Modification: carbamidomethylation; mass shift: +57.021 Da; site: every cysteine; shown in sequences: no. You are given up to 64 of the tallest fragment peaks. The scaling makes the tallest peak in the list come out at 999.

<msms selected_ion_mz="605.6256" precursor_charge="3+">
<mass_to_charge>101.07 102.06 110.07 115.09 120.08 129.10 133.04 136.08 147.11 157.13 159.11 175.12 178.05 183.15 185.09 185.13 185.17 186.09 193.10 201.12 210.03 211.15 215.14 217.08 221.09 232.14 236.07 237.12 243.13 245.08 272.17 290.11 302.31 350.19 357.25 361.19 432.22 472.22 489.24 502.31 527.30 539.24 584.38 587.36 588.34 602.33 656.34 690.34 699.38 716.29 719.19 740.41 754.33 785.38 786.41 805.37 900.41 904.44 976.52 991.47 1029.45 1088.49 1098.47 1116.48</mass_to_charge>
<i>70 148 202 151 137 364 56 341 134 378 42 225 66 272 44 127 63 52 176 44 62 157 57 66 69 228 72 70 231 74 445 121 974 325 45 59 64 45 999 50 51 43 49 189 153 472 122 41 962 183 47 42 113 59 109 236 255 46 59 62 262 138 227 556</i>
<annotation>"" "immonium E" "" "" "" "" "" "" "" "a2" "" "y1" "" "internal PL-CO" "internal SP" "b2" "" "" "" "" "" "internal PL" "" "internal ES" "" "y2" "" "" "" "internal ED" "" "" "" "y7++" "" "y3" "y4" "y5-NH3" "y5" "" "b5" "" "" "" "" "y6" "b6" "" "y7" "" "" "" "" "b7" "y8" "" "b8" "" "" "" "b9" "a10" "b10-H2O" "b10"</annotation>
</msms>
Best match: ALGREEEDESPLGAEGR (very high)
Formula: C73H119N23O31
Theoretical neutral mass: 1813.8442 Da
Mass error: +5.9 ppm
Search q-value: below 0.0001
Protein: Paralemmin 3 (PALM3, A0A3Q1LZW1)
Protein positions: 381-397
Protein's organism: Bos taurus

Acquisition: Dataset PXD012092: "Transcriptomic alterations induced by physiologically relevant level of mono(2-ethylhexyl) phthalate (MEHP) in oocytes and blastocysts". The sample material stems from Bos taurus. The study tests whether a physiologically relevant residual level of MEHP (20 nM) during in vitro maturation of bovine oocytes alters the oocytes and the blastocysts derived from them. The oocytes were matured with or without MEHP for 22 h, and a feasibility proteomic comparison was made on pools of 200 mature oocytes per group (control and MEHP). Conditions of this sample: material: in vitro matured oocytes (pool of 200). Digestion: trypsin. Acquired on Q Exactive.